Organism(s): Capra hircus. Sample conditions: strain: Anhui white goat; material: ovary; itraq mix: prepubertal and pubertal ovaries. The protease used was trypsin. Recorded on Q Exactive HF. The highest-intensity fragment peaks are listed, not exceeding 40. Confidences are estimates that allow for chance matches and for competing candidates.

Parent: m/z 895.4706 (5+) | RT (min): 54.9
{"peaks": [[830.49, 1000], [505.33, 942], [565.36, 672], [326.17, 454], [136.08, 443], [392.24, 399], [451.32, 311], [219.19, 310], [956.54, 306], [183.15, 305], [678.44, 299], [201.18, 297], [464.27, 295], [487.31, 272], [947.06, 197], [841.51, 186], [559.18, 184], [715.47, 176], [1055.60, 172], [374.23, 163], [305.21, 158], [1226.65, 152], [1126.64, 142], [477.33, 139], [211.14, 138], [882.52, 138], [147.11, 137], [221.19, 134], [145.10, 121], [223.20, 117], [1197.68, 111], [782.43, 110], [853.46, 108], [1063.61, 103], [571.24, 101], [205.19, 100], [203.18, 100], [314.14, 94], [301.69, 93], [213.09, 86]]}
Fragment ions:
ion	m/z
immonium Y	136.08
int IP-CO	183.15
int IP	211.14
int DP	213.09
cleaved tag	305.21
int PDT	314.14
int PLD	326.17
b1	392.24
y1	451.32
a2	477.33
b2-H2O	487.31
b2	505.33
int PAC[Carbamidomethyl]DD	559.18
y2	565.36
int PDTEQ	571.24
y3	678.44
b4	715.47
y12-NH3^2	782.43
b5	830.49
y4	841.51
b11^2	882.52
b12^2	947.06
y5	956.54
y6	1055.60
y7	1126.64
y8	1197.68
Peptide: [iTRAQ8plex]-SIPLDPIAGYK[iTRAQ8plex]EPAC[Carbamidomethyl]DDPDTEQAALAAVDYINK[iTRAQ8plex]
How sure: 90%
Mods: an iTRAQ 8-plex tag on the N-terminus, an iTRAQ 8-plex tag on K11, carbamidomethylation on C15 and an iTRAQ 8-plex tag on K33
Chemical formula: C177[13C]21H314N47[15N]3O64S
Calculated monoisotopic mass: 4472.3189 Da
Matched intensity: 77%
Cleavages seen: 14 of 32
Measured neutral mass: 4472.317 Da
Order not shown by the fragments: P3-L4, P6-K11, P13-L25